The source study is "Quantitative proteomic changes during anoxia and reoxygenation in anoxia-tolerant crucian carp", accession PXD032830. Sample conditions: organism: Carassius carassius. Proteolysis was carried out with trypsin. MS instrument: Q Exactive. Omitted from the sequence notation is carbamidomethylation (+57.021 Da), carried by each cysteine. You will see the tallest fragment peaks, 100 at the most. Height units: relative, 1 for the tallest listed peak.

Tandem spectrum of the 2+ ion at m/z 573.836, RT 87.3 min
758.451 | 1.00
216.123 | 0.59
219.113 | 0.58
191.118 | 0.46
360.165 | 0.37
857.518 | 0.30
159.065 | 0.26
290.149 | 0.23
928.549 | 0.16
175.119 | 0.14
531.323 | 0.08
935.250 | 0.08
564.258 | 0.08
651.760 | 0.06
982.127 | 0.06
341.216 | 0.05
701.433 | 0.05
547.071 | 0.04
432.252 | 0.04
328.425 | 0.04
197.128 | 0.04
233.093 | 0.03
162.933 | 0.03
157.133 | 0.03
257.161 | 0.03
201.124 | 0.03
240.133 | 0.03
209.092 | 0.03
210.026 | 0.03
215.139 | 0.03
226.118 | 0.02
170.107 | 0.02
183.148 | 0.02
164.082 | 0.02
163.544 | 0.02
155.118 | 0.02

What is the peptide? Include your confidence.
AFAVGGLGSIVR 0.99

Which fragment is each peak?
175.12,y(1)
191.12,a(2)
201.12,int(SI)
219.11,b(2)
257.16,y(2)-NH3
290.15,b(3)
531.32,y(5)
701.43,y(7)
758.45,y(8)
857.52,y(9)
928.55,y(10)

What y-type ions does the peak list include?
y1, y5, y7, y8, y9 and y10.

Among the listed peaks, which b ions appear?
b2 and b3.

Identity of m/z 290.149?
m/z 290.149: b(3), the first 3 residues (AFA), charge 1+.

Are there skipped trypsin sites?
No, none.